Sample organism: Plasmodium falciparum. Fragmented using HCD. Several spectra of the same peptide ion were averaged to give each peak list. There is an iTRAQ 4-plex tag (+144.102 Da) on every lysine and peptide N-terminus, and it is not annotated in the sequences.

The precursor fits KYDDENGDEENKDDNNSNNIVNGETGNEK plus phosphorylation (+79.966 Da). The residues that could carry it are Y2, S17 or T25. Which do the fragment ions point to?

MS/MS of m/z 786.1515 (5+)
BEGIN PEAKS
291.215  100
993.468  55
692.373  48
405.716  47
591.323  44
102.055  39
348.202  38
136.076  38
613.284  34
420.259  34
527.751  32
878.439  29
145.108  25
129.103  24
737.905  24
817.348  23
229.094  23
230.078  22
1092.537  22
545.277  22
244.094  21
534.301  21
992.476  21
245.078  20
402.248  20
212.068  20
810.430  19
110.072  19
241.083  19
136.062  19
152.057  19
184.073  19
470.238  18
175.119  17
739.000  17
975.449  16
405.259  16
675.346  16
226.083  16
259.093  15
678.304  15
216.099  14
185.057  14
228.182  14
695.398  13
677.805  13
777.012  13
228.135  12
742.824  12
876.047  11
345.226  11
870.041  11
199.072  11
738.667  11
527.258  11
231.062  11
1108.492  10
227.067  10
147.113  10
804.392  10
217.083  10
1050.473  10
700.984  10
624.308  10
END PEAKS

Localization to S17 is in line with y5 at 692.373, y7 at 878.439 and y8 at 992.476; localization to T25 is not. S17 fits b3++ at 348.202, b4++ at 405.716 and b8++ at 613.284; the alternative, Y2, fails to. The site is S17: KYDDENGDEENKDDNNS[Phospho]NNIVNGETGNEK.

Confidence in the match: 99%
Peak annotations: imm(E) at 102.06 | imm(Y) at 136.08 | cleaved tag at 145.11 | int(EN-CO) at 216.10 | int(DE-CO) at 217.08 | int(EN-H2O) at 226.08 | int(DE-H2O) at 227.07 | int(NI) at 228.14 | int(NN) at 229.09 | int(DN) at 230.08 | int(DD) at 231.06 | int(EE-H2O) at 241.08 | int(EN) at 244.09 | int(DE) at 245.08 | int(EE) at 259.09 | y1 at 291.22 | b3++ at 348.20 | y2-H2O at 402.25 | b4++ at 405.72 | y2 at 420.26 | b5++ at 470.24 | b6++ at 527.26 | y3 at 534.30 | y4 at 591.32 | b8++ at 613.28 | y5-NH3 at 675.35 | b9++ at 677.81 | b9++ M+1 at 678.30 | y5 at 692.37 | b3 at 695.40 | b15+++ at 738.67 | b15+++ M+1 at 739.00 | y6-NH3 at 804.39 | b4 at 810.43 | y7 at 878.44 | y8-NH3 at 975.45 | y8 at 992.48 | b14++ at 1050.47